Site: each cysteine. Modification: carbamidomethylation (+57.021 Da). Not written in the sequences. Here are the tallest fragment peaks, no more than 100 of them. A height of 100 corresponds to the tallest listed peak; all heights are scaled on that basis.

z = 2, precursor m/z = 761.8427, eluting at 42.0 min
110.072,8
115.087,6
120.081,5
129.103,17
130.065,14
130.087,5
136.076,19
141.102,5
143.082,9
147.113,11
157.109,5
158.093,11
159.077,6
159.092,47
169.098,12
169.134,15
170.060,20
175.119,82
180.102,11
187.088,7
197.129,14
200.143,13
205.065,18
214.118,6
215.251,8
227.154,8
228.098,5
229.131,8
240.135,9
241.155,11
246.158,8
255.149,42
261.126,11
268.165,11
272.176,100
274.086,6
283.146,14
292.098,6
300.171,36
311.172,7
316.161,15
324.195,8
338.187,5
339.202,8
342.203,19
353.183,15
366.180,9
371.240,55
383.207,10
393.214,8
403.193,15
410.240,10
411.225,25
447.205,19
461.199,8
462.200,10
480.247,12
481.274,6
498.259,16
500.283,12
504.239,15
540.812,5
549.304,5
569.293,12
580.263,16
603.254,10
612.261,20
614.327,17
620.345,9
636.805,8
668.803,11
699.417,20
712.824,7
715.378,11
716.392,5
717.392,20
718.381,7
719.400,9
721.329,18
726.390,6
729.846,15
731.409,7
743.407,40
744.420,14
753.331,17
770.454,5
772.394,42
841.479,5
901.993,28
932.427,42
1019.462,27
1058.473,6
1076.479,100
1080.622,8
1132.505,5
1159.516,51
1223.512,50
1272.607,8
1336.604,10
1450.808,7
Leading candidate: WLM[+15.9949]GSCGTNEPVR (prob. 99%)
Modified residues: oxidation on M3
Formula: C63H99N19O21S2
Precursor mass error: +0.3 ppm
Bond coverage: 11 of 12
Source protein: Oxidoreductase, NAD-binding, myo-inositol 2-dehydrogenase (Esi_0110_0059, D7FHR9)
Precursor neutral mass: 1521.671 Da
Residues the ladder does not order: P11-V12
Annotated peaks: 272.176 (a2), 1076.479 (y10), 175.119 (y1), 371.240 (y3), 1159.516 (y11-CH4SO), 1223.512 (y11), 159.092 (immonium W), 772.394 (y7), 932.427 (y8), 300.171 (b2), 1019.462 (y9), 612.261 (y11^2), 447.205 (b3), 205.065 (int. M[+15.9949]G), 753.331 (parent-NH3^2), 614.327 (y5), 580.263 (y11-CH4SO^2), 169.134 (int. PV-CO), 729.846 (parent-CH4SO^2), 197.129 (int. PV), 500.283 (y4), 158.093 (y1-NH3), 668.803 (y12^2), 715.378 (y6), 261.126 (int. LM[+15.9949]), 383.207 (b3-CH4SO), 603.254 (y11-H2O^2), 1336.604 (y12), 636.805 (y12-CH4SO^2), 1272.607 (y12-CH4SO), 274.086 (int. M[+15.9949]GS-H2O), 1058.473 (y10-H2O), 292.098 (int. M[+15.9949]GS), 159.077 (int. GT), 157.109 (y1-H2O)

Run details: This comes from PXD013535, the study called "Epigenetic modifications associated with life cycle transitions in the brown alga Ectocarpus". The biological source of the sample is Ectocarpus siliculosus. Recorded for this sample: strain: Ec32; material: histones from isolated nuclei; extract: acid-extracted histones, SDS-PAGE gel band, protease digest. Cleavage enzyme: trypsin. Precursors were fragmented using HCD; instrument: Q Exactive HF-X.